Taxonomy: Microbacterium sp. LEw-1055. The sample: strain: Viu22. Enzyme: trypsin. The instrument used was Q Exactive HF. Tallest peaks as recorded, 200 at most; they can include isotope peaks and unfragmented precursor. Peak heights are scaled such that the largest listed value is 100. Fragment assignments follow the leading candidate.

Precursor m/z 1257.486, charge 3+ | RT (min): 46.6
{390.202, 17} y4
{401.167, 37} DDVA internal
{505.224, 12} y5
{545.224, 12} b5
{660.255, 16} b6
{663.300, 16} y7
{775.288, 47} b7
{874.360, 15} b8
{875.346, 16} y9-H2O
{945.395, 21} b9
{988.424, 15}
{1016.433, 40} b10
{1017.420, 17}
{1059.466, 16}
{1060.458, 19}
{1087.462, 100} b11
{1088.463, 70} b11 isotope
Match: SRDADDDVAAAPTSDVANDASDDDGSDDNDDASDGDAK
Assignment confidence: 90%
Also possible: none found
PTMs: none; Elemental formula: C142H216N44O77; Calculated mass: 3769.4339 Da; Intensity explained: 86%; Bond coverage: 10 of 37; Order taken from the database: S1-D5, P12-D31, A32-S33, G35-K38